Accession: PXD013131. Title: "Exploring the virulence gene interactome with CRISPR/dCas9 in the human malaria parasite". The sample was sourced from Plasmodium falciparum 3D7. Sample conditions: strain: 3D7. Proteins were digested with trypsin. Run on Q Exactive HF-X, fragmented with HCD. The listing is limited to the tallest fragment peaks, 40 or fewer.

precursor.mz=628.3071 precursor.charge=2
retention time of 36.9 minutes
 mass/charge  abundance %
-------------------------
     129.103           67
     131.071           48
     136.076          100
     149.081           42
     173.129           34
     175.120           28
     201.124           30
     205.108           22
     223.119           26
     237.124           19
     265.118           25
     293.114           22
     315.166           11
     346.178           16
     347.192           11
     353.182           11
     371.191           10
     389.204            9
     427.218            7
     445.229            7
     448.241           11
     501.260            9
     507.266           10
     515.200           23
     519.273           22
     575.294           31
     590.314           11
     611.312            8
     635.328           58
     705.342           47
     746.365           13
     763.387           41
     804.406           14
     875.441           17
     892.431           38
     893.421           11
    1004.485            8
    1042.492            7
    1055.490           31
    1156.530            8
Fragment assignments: 175.120 y1+ +R | 507.266 y4+ +NFA | 635.328 y6+ +GA | 763.387 y7+ +Q | 892.431 y8+ +E | 1055.490 y9+ +Y | 1156.530 y10+ +T | 201.124 b2+ +VT | 746.365 y7-NH3+ | 346.178 b3-H2O+ | 173.129 a2+ | 237.124 int(TY-CO) | 265.118 int(TY) | 293.114 int(YE) | 136.076 imm Y
Best candidate: VTYEQGANFAR (near certain)
Mods: none | Elemental formula: C55H82N16O18 | Calculated mass: 1254.5993 Da | Error: +0.3 ppm | Share of listed intensity explained: 49% | Bond coverage: 7 of 10 | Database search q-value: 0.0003 | Source protein: Ras-related protein Rab-11B (PF3D7_1340700, C0H5G2) | Residues: 137-147 | Protein's organism: Plasmodium falciparum